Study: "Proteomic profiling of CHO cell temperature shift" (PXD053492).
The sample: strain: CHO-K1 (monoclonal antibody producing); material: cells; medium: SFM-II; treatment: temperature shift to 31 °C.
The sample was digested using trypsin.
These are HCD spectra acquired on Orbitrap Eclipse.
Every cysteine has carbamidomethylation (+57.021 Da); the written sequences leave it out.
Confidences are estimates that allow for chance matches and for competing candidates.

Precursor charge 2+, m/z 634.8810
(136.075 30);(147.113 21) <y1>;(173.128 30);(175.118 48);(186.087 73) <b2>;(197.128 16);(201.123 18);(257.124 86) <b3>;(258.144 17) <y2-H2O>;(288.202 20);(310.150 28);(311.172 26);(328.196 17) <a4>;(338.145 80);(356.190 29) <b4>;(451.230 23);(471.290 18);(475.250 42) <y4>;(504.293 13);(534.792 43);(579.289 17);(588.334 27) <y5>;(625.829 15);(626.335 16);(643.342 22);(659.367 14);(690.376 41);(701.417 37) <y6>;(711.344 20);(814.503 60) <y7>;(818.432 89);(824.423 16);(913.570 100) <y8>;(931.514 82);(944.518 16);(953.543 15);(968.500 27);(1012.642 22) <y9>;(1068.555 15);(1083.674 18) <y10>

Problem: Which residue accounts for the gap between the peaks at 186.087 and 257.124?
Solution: Observed 71.037, residue mass 71.037, matched to alanine (A).

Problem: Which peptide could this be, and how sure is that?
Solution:
1. ANAVVLLIAQEK (confidence 99%)

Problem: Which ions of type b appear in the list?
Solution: b2, b3 and b4.

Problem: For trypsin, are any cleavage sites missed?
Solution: None present.